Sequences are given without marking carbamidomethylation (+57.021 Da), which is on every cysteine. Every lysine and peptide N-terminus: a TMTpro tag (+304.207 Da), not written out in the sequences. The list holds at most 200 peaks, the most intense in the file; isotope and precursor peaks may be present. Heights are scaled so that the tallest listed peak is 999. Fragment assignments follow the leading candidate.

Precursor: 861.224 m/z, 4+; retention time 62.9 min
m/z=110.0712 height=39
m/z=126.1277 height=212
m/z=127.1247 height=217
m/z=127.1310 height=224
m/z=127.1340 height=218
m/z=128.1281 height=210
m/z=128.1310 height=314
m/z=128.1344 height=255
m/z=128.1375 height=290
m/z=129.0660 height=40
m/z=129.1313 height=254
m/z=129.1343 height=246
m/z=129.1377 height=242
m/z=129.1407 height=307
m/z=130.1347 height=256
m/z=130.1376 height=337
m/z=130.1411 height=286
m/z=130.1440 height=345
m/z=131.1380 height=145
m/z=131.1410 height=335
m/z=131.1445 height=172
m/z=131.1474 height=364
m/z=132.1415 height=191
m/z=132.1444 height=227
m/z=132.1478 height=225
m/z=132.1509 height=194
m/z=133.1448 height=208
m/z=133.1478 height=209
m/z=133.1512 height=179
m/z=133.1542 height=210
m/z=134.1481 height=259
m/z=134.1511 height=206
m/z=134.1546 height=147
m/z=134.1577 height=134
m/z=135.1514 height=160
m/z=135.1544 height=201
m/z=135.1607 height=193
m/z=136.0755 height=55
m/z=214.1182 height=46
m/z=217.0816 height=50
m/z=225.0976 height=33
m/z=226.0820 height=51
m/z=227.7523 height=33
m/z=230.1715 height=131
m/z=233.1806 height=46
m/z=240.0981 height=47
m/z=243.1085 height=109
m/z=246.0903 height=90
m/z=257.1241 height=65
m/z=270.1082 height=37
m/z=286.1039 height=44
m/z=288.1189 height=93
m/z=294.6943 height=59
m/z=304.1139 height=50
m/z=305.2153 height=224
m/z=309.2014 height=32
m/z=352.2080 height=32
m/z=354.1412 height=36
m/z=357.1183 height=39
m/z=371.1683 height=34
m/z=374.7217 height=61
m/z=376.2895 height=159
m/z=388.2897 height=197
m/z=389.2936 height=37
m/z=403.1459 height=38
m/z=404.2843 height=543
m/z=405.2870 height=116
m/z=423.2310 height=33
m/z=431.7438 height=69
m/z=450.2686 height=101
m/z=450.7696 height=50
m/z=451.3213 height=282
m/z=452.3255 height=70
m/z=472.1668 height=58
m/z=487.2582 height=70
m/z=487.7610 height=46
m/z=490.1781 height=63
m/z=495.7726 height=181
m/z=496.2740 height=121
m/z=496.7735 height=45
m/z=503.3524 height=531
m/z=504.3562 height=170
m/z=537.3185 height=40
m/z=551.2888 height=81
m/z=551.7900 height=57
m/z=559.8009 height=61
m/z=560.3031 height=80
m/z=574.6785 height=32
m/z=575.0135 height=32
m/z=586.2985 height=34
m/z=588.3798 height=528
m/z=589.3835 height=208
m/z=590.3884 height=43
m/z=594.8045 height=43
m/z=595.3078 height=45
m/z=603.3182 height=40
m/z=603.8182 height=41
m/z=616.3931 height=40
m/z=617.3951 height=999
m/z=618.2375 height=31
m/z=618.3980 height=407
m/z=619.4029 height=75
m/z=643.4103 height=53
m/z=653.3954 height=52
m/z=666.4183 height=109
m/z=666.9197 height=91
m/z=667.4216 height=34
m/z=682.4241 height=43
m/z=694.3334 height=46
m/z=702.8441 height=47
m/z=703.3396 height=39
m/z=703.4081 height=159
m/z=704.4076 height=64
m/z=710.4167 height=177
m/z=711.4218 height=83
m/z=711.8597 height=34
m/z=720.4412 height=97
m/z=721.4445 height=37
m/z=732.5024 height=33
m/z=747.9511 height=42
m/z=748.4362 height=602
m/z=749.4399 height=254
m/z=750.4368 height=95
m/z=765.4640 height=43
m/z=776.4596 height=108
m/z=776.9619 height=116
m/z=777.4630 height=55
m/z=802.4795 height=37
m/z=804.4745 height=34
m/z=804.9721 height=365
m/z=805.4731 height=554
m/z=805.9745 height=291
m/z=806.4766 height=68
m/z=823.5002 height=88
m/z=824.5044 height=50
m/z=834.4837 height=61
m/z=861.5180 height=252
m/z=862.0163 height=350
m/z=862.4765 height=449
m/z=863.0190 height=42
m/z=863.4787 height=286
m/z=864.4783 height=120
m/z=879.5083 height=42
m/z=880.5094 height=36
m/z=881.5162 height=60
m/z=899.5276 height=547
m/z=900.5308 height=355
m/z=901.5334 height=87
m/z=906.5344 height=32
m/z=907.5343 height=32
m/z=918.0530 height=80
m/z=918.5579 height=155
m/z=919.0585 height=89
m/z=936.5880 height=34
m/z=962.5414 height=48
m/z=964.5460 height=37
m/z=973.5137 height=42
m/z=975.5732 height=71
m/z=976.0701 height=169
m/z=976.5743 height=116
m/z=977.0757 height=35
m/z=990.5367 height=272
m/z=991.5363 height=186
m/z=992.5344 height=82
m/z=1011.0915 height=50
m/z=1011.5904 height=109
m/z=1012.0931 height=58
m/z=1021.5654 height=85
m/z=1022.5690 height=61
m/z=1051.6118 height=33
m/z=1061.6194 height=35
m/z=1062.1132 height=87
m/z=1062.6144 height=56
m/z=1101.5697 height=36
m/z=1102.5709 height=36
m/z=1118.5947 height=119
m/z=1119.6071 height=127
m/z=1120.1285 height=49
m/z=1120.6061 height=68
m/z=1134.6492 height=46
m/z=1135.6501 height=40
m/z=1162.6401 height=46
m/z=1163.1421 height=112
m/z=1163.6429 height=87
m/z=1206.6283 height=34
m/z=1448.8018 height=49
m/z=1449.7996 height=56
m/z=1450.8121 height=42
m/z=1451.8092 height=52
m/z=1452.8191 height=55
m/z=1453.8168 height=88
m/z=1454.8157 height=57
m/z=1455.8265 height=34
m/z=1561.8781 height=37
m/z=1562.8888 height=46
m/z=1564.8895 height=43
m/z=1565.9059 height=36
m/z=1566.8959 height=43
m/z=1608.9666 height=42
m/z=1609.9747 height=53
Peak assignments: 451.3213 y1 +K | 588.3798 y2 +H | 294.6943 y2^2+ | 703.4081 y3 +D | 352.2080 y3^2+ | 802.4795 y4 +V | 899.5276 y5 +P | 450.2686 y5^2+ | 666.4183 y6^2+ +K | 747.9511 y7^2+ +Y | 776.4596 y8^2+ +G | 804.9721 y9^2+ +G | 574.6785 y10^3+ +L | 918.0530 y11^2+ +L | 975.5732 y12^2+ +D | 1011.0915 y13^2+ +A | 1061.6194 y14^2+ +T | 1162.6401 y16^2+ +SD | 404.2843 b1 +V | 503.3524 b2 +V | 617.3951 b3 +N | 748.4362 b4 +M | 990.5367 b6 +NQ | 1118.5947 b7 +Q | 881.5162 y5-18 | 973.5137 b6-17 | 1101.5697 b7-17 | 376.2895 a1 | 720.4412 a4 | 962.5414 a6 | 214.1182 VN internal | 217.0816 DT internal | 243.1085 NQ internal | 246.0903 NM internal | 257.1241 QQ internal | 270.1082 DTA-18 internal | 286.1039 SDT-18 internal | 288.1189 DTA internal | 304.1139 SDT internal | 371.1683 NQQ internal | 403.1459 DTAD internal | 653.3954 GYK internal | 710.4167 GGYK internal | 110.0712 immonium H | 136.0755 immonium Y | 305.2153 intact tag | 126.1277 reporter ion | 127.1247 reporter ion | 127.1310 reporter ion | 127.1340 reporter ion | 128.1281 reporter ion | 128.1310 reporter ion | 128.1344 reporter ion | 128.1375 reporter ion | 129.1313 reporter ion | 129.1343 reporter ion | 129.1377 reporter ion | 129.1407 reporter ion | 130.1347 reporter ion | 130.1376 reporter ion | 130.1411 reporter ion | 130.1440 reporter ion | 131.1380 reporter ion | 131.1410 reporter ion | 131.1445 reporter ion | 131.1474 reporter ion | 132.1415 reporter ion | 132.1444 reporter ion | 132.1478 reporter ion | 132.1509 reporter ion | 133.1448 reporter ion | 133.1478 reporter ion | 133.1512 reporter ion | 133.1542 reporter ion | 134.1481 reporter ion | 134.1511 reporter ion | 134.1546 reporter ion | 134.1577 reporter ion | 135.1514 reporter ion | 135.1544 reporter ion | 135.1607 reporter ion | 405.2870 b1 isotope | 450.7696 y5^2+ isotope | 452.3255 y1 isotope | 504.3562 b2 isotope | 575.0135 y10^3+ isotope | 589.3835 y2 isotope | 590.3884 y2 2nd isotope | 618.3980 b3 isotope | 619.4029 b3 2nd isotope | 666.9197 y6^2+ isotope | 667.4216 y6^2+ 2nd isotope | 704.4076 y3 isotope | 711.4218 GGYK internal isotope | 721.4445 a4 isotope | 749.4399 b4 isotope | 750.4368 b4 2nd isotope | 776.9619 y8^2+ isotope | 777.4630 y8^2+ 2nd isotope | 805.4731 y9^2+ isotope | 805.9745 y9^2+ 2nd isotope | 806.4766 y9^2+ 3rd isotope | 900.5308 y5 isotope | 901.5334 y5 2nd isotope | 918.5579 y11^2+ isotope | 919.0585 y11^2+ 2nd isotope | 991.5363 b6 isotope | 992.5344 b6 2nd isotope | 1011.5904 y13^2+ isotope | 1012.0931 y13^2+ 2nd isotope | 1062.1132 y14^2+ isotope | 1062.6144 y14^2+ 2nd isotope | 1102.5709 b7-17 isotope | 1119.6071 b7 isotope | 1120.6061 b7 2nd isotope | 1163.1421 y16^2+ isotope | 1163.6429 y16^2+ 2nd isotope
Leading candidate: VVNMNQQSDTADLLGGYKPVDHK
Probability correct: 0.99
Mods: only the fixed ones; Chemical formula: C132[13C]21H248N34[15N]6O46S; Share of listed intensity explained: 78%; Bond coverage: 20 of 22; Source protein: Midasin (MDN1, Q9NU22); Species: Homo sapiens; Observed mass: 3440.867 Da

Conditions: Sampled organism(s): Homo sapiens. Proteolytic enzyme: trypsin. Frag. method: HCD.